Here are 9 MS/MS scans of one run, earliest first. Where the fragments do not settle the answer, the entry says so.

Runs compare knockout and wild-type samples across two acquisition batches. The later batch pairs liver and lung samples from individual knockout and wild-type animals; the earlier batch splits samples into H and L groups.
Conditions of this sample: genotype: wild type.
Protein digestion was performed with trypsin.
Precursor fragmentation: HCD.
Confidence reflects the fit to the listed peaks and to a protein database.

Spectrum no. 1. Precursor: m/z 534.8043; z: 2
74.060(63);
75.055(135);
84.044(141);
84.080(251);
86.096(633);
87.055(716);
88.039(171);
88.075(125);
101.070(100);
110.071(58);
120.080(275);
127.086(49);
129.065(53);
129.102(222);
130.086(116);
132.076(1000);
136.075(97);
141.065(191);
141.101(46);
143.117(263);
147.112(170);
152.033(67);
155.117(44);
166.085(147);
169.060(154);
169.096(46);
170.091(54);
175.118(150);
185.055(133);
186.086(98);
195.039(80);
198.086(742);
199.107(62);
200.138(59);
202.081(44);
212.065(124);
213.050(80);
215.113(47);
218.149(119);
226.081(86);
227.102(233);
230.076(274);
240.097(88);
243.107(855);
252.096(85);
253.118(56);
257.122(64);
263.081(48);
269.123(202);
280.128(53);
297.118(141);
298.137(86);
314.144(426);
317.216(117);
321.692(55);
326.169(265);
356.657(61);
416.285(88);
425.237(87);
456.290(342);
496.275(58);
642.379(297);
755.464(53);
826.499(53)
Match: [Carbamidomethyl]-GQALPEVVAK
Estimated confidence: moderate, 65%
Alternative assignments: none found
Precursor neutral mass: 1067.594 Da
Fragment assignments: 84.044: imm(E-H2O), 84.080: imm(K-NH3), 86.096: imm(L/I), 87.055: a1+, 101.070: imm(Q), 129.102: y1-H2O+, 130.086: y1-NH3+, 147.112: y1+, 200.138: y2-H2O+, 215.113: a2+, 218.149: y2+, 226.081: b2-NH3+, 243.107: b2+, 297.118: b3-NH3+, 314.144: b3+, 317.216: y3+, 321.692: y6++, 326.169: PEV internal, 416.285: y4+, 425.237: PEVV internal, 496.275: PEVVA internal, 642.379: y6+, 755.464: y7+, 826.499: y8+

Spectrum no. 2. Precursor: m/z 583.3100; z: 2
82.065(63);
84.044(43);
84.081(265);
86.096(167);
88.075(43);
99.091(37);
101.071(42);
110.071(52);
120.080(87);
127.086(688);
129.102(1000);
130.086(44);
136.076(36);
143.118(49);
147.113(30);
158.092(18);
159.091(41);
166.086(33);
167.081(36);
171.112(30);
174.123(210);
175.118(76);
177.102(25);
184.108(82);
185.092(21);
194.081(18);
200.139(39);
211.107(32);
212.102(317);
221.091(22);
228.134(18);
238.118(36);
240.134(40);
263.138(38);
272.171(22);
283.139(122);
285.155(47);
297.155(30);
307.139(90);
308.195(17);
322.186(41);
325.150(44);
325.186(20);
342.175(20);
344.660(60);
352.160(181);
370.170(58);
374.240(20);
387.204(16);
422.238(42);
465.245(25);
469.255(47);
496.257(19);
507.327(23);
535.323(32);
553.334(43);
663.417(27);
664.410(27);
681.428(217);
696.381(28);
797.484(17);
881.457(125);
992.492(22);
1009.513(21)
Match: [Carbamidomethyl]-VQGQNLFFR
Estimated confidence: moderate, 75%
Alternative assignments: none found
Precursor neutral mass: 1164.605 Da
Fragment assignments: 84.044: imm(Q-NH3), 86.096: imm(L/I), 101.071: imm(Q), 120.080: imm(F), 129.102: a1+, 158.092: y1-NH3+, 175.118: y1+, 285.155: b2+, 322.186: y2+, 325.150: b3-NH3+, 342.175: b3+, 469.255: y3+, 696.381: y5+, 881.457: y7+, 992.492: y8-NH3+, 1009.513: y8+

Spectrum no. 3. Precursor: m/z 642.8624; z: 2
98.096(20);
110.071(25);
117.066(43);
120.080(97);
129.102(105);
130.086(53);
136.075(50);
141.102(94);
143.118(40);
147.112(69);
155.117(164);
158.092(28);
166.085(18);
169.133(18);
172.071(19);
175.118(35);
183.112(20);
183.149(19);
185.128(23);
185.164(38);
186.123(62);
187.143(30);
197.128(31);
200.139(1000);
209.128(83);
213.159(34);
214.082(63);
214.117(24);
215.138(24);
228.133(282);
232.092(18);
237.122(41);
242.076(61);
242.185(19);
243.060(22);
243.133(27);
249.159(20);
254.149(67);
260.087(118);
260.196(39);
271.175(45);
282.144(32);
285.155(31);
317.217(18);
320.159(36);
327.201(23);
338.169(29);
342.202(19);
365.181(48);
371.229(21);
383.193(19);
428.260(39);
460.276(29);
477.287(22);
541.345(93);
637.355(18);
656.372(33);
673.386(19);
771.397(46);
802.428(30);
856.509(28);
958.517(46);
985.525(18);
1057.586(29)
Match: [Carbamidomethyl]-GIVGVENVAELK
Estimated confidence: moderate, 70%
Alternative assignments: none found
Precursor neutral mass: 1283.710 Da
Fragment assignments: 129.102: y1-H2O+, 130.086: y1-NH3+, 147.112: y1+, 185.164: IV-CO internal, 186.123: NV-CO internal, 200.139: a2+, 213.159: IV internal, 214.117: NV internal, 215.138: EL-CO internal, 228.133: b2+, 242.185: y2-H2O+, 243.133: EL internal, 260.196: y2+, 285.155: NVA internal, 327.201: b3+, 371.229: y3-H2O+, 460.276: y4+, 673.386: y6+, 802.428: y7+, 958.517: y9+, 1057.586: y10+

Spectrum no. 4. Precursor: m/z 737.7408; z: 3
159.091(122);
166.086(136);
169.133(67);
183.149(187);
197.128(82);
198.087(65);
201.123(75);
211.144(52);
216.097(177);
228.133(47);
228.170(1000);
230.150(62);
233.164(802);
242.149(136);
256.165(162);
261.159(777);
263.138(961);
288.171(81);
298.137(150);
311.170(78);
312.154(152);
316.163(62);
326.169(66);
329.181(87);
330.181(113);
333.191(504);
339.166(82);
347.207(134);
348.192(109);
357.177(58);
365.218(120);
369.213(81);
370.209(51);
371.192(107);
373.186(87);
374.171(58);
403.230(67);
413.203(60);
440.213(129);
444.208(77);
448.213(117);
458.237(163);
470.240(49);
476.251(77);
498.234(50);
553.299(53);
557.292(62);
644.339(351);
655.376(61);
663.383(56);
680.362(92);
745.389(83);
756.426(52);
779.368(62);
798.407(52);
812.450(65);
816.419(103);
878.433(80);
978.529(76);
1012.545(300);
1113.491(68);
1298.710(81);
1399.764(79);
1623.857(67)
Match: [Carbamidomethyl]-VVDSLQLTGTKPVATPVDWK
Estimated confidence: moderate, 70%
Alternative assignments: none found
Precursor neutral mass: 2210.201 Da
Fragment assignments: 159.091: imm(W), 216.097: y3-NH3++, 228.170: a2+, 256.165: b2+, 311.170: SLQ-H2O internal, 312.154: PVD internal, 316.163: y2-NH3+, 329.181: SLQ internal, 333.191: y2+, 369.213: PVAT internal, 371.192: b3+, 413.203: TPVD internal, 440.213: b4-H2O+, 444.208: DSLQ internal, 448.213: y3+, 498.234: PVDW internal, 553.299: b5-H2O+, 644.339: y5+, 745.389: y6+, 798.407: y7-H2O+, 812.450: b7+, 816.419: y7+, 978.529: y18++, 1012.545: y9+, 1298.710: y12+, 1399.764: y13+, 1623.857: y15-NH3+

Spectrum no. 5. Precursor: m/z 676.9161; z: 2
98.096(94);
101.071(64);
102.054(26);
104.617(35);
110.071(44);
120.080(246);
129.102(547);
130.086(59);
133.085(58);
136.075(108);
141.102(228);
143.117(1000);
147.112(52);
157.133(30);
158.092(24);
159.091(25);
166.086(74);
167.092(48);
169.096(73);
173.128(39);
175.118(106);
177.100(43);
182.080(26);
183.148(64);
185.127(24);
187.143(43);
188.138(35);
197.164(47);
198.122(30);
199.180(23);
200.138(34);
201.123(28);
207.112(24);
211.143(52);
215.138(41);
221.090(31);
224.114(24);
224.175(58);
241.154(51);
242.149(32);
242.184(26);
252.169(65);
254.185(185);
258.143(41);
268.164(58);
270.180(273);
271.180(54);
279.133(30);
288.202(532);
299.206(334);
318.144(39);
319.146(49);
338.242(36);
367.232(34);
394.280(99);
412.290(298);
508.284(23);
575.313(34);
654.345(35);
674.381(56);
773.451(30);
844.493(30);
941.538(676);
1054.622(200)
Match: [Carbamidomethyl]-LKLPAVVTADLR
Estimated confidence: moderate, 70%
Alternative assignments: none found
Precursor neutral mass: 1351.818 Da
Fragment assignments: 141.102: PA-CO internal, 143.117: a1+, 158.092: y1-NH3+, 169.096: PA internal, 173.128: VT-CO internal, 175.118: y1+, 183.148: LP-CO internal, 201.123: VT internal, 211.143: LP internal, 242.184: KL internal, 268.164: PAV internal, 270.180: AVV internal, 288.202: y2+, 299.206: b2+, 367.232: PAVV internal, 394.280: b3-H2O+, 412.290: b3+, 575.313: y5+, 674.381: y6+, 773.451: y7+, 844.493: y8+, 941.538: y9+, 1054.622: y10+

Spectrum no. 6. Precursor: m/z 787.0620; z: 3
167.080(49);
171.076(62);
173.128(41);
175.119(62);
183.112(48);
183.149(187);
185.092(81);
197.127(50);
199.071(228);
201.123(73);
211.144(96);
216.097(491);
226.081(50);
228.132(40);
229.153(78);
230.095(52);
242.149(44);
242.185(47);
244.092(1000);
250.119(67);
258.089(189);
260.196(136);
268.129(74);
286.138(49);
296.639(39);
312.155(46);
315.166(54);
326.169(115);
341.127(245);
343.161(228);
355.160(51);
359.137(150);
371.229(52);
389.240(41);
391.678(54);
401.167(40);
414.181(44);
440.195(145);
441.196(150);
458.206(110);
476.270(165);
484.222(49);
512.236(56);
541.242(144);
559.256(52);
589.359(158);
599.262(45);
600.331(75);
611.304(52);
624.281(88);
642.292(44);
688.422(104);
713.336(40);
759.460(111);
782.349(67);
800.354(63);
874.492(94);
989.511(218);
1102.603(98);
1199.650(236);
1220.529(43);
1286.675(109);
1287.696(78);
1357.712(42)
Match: [Carbamidomethyl]-GEVPC[Carbamidomethyl]TVTTASPLDDAVLSELK
Estimated confidence: moderate, 75%
Alternative assignments: none found
Precursor neutral mass: 2358.164 Da
Fragment assignments: 167.080: SP-H2O internal, 173.128: TV-CO internal, 183.112: TV-H2O internal, 183.149: PL-CO internal, 185.092: SP internal, 197.127: VP internal, 201.123: TV internal, 211.144: PL internal, 216.097: a2+, 226.081: b2-H2O+, 230.095: PC[Carbamidomethyl]-CO internal, 242.185: y2-H2O+, 244.092: b2+, 258.089: PC[Carbamidomethyl] internal, 260.196: y2+, 286.138: DAV internal, 315.166: a3+, 326.169: EVP internal, 341.127: PC[Carbamidomethyl]T-H2O internal, 343.161: b3+, 359.137: PC[Carbamidomethyl]T internal, 371.229: y3-H2O+, 389.240: y3+, 401.167: DDAV internal, 441.196: PLDD internal, 458.206: VPC[Carbamidomethyl]T internal, 476.270: y4+, 512.236: PLDDA internal, 559.256: PC[Carbamidomethyl]TVT internal, 589.359: y5+, 600.331: y11++, 611.304: PLDDAV internal, 688.422: y6+, 759.460: y7+, 782.349: b7-H2O+, 800.354: b7+, 874.492: y8+, 989.511: y9+, 1102.603: y10+, 1199.650: y11+, 1286.675: y12+, 1357.712: y13+

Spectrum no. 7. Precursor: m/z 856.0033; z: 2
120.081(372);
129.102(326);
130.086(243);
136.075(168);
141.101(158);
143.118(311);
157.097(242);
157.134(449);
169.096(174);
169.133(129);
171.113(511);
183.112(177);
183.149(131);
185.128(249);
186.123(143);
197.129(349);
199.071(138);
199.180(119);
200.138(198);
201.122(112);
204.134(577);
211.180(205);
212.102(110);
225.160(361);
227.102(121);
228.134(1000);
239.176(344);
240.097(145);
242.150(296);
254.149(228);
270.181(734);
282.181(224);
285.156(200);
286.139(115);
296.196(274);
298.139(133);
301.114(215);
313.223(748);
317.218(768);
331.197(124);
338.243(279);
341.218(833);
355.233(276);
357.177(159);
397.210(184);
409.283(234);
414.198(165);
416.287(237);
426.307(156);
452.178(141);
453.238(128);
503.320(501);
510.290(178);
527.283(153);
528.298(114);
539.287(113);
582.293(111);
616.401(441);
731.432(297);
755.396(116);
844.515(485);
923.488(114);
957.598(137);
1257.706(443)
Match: unknown
Precursor neutral mass: 1709.992 Da

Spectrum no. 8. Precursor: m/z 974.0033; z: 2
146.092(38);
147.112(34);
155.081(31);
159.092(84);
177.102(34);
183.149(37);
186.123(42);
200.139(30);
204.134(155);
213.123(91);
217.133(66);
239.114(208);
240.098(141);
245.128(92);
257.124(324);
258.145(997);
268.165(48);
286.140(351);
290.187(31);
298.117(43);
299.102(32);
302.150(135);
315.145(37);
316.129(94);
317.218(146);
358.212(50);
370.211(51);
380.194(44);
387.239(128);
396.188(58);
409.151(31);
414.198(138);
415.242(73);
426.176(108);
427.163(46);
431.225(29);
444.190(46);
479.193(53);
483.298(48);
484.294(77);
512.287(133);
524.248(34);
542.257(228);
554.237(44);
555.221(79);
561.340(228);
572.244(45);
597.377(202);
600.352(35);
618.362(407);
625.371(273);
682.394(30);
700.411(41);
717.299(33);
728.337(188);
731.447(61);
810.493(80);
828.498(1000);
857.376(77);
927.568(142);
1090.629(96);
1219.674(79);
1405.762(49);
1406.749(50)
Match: [Carbamidomethyl]-DIQQWEYVPLGPFLGK
Estimated confidence: moderate, 75%
Alternative assignments: none found
Precursor neutral mass: 1945.992 Da
Fragment assignments: 147.112: y1+, 155.081: GP internal, 159.092: imm(W), 186.123: y2-H2O+, 204.134: y2+, 217.133: PF-CO internal, 245.128: PF internal, 257.124: QQ internal, 258.145: a2+, 268.165: PLG internal, 286.140: b2+, 298.117: WE-H2O internal, 302.150: GPF internal, 315.145: QW internal, 316.129: WE internal, 317.218: y3+, 358.212: PFL internal, 370.211: IQQ internal, 396.188: b3-H2O+, 414.198: b3+, 426.176: QWE-H2O internal, 444.190: QWE internal, 479.193: WEY internal, 512.287: PLGPF internal, 524.248: b4-H2O+, 542.257: b4+, 561.340: y5+, 572.244: QQWE internal, 618.362: y6+, 625.371: PLGPFL internal, 728.337: b5+, 731.447: y7+, 828.498: y8+, 857.376: b6+, 927.568: y9+, 1090.629: y10+, 1219.674: y11+, 1405.762: y12+

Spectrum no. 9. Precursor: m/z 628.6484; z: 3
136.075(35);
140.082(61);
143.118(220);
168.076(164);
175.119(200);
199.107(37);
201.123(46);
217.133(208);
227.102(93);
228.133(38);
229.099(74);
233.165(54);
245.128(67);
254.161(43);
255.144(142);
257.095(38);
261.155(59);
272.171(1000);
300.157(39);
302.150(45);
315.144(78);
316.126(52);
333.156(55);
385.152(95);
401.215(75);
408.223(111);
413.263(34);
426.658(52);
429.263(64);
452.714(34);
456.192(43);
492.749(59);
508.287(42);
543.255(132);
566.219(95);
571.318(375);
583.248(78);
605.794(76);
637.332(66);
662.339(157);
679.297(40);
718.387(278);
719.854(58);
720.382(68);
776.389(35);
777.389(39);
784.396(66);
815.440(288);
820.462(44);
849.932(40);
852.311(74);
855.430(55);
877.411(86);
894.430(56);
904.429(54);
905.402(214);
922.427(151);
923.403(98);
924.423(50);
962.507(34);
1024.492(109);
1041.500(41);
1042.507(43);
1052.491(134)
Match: QGFIDLPEFPFGLEPR with a sodium ion in place of a proton (+21.982 Da); the site is not settled
Estimated confidence: high, 90%
Alternative assignments: none found
Precursor neutral mass: 1882.923 Da
Fragment assignments: 168.076: b2-H2O+, 175.119: y1+, 199.107: PE-CO internal, 217.133: FP-CO internal, 227.102: PE internal, 245.128: FP internal, 254.161: y2-H2O+, 255.144: y2-NH3+, 272.171: y2+, 300.157: GLE internal, 302.150: PFG internal, 315.144: b3-H2O+, 316.126: b3-NH3+, 333.156: b3+, 401.215: y3+, 408.223: y7++, 566.219: b5-NH3+, 571.318: y5+, 583.248: b5+, 718.387: y6+, 719.854: y12++, 776.389: y13++, 815.440: y7+, 849.932: y14++, 894.430: a8+, 905.402: b8-NH3+, 922.427: b8+, 962.507: y8+